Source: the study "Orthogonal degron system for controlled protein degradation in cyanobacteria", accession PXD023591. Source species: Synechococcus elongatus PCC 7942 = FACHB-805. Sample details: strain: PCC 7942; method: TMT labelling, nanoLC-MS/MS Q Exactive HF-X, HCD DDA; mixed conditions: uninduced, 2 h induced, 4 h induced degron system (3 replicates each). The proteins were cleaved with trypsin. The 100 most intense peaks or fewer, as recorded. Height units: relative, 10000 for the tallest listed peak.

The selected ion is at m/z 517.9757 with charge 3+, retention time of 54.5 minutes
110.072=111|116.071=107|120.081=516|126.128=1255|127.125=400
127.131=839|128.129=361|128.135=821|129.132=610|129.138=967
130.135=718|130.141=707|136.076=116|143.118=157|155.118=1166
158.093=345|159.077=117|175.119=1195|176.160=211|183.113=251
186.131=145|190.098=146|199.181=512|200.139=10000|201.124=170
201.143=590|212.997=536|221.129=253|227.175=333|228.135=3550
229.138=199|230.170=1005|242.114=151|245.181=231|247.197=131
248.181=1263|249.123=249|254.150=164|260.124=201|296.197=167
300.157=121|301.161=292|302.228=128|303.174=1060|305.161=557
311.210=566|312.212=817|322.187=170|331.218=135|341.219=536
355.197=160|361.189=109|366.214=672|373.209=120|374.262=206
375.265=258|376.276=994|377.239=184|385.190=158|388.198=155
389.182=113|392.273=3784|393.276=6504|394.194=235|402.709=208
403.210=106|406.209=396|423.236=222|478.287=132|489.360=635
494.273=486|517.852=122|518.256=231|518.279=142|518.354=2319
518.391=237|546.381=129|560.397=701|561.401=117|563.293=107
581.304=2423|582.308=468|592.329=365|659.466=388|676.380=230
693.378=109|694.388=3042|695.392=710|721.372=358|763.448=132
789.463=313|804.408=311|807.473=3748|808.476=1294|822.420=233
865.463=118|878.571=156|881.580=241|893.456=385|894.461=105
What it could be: {"[+229.1629]-TFNETAVALK[+229.1629]": "good"}
Elemental formula: C65[13C]8H120N14[15N]2O20
Theoretical neutral mass: 1550.9074 Da
Error: -1.4 ppm
Bonds covered: 9 of 9
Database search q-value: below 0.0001
Protein: Membrane-associated 30 kD protein-like (Synpcc7942_0794, Q31Q43)
Protein's organism: Synechococcus elongatus
Measured neutral mass: 1550.905 Da
Peak labels: 376.276 = y(1); 489.360 = y(2); 245.181 = y(2)++; 560.397 = y(3); 659.466 = y(4); 331.218 = b(1); 478.287 = b(2); 592.329 = b(3); 721.372 = b(4); 822.420 = b(5); 893.456 = b(6); 804.408 = b(5)-H2O; 693.378 = a(4); 865.463 = a(6); 120.081 = immonium F; 230.170 = intact tag; 126.128 = reporter ion; 127.125 = reporter ion; 127.131 = reporter ion; 128.129 = reporter ion; 128.135 = reporter ion; 129.132 = reporter ion; 129.138 = reporter ion; 130.135 = reporter ion; 130.141 = reporter ion; 561.401 = y(3) 13C; 894.461 = b(6) 13C